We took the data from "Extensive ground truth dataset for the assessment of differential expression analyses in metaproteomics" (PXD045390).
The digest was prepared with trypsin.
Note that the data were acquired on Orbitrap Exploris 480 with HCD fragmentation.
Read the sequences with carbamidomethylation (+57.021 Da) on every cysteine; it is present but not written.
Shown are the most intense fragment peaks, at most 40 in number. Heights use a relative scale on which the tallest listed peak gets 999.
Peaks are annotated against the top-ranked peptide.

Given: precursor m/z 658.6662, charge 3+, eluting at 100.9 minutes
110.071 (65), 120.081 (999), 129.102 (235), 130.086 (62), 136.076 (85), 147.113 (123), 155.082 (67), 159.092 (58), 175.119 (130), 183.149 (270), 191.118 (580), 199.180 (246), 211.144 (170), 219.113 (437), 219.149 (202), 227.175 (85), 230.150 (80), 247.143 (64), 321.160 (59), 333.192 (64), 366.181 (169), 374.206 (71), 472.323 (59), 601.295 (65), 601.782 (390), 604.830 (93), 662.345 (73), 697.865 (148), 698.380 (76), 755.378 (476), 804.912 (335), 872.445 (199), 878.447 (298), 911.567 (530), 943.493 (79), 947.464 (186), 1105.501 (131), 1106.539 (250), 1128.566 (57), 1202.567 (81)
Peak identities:
  175.119 y1 +R
  472.323 y4 +ALI
  911.567 y8
  604.830 y10++ +CH
  662.345 y11++ +D
  697.865 y12++ +A
  755.378 y13++ +D
  804.912 y14++ +V
  878.447 y15++ +F
  219.113 b2 +AF
  366.181 b3 +F
  191.118 a2
  199.180 internal LI-CO
  219.149 internal FV-CO
  227.175 internal LI
  247.143 internal FV
  110.071 imm(H)
  120.081 imm(F)
Leading candidate: AFFVDADCHPQTIALIR (99%)
Chemical formula: C89H136N24O25S
Precursor error: -3.1 ppm
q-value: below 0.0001